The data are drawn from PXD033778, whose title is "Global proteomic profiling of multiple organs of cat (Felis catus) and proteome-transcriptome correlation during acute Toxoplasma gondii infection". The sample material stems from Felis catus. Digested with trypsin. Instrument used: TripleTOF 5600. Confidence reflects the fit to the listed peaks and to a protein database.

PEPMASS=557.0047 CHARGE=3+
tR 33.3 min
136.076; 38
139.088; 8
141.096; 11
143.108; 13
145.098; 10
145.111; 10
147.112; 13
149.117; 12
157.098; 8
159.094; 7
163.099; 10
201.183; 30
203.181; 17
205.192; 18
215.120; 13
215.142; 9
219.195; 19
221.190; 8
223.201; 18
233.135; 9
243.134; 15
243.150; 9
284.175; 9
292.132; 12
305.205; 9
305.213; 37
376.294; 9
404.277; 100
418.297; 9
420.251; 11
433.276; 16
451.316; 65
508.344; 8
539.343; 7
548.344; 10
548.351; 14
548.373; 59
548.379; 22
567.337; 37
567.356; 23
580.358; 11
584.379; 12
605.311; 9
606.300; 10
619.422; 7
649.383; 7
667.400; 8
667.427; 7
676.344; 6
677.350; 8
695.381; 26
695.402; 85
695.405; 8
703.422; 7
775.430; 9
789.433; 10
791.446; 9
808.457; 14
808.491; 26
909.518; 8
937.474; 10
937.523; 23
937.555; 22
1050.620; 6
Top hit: [iTRAQ8plex]-VYQIELAPK[iTRAQ8plex] (prob. 99%)
Mods: an iTRAQ 8-plex tag on the N-terminus and an iTRAQ 8-plex tag on K9
Chemical formula: C64[13C]14H129N17[15N]2O20
Theoretical neutral mass: 1668.0072 Da
Mass error: -8.9 ppm
Share of listed intensity explained: 46%
Bond coverage: 8 of 8
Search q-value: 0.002
From protein: non-specific serine/threonine protein kinase (CDC42BPB, A0ABI7X6C2)
Protein positions: 1282-1290
Protein's organism: Felis catus
Measured neutral mass: 1667.992 Da
Peak assignments:
| m/z | ion |
|---|---|
| 136.076 | imm(Y) |
| 243.134 | IE internal |
| 305.213 | whole tag |
| 404.277 | b1 |
| 451.316 | y1 |
| 539.343 | a2 |
| 548.373 | y2 |
| 567.337 | b2 |
| 667.400 | a3 |
| 695.402 | b3 |
| 791.446 | b4-NH3 |
| 808.491 | b4 |
| 937.523 | b5 |
| 1050.620 | b6 |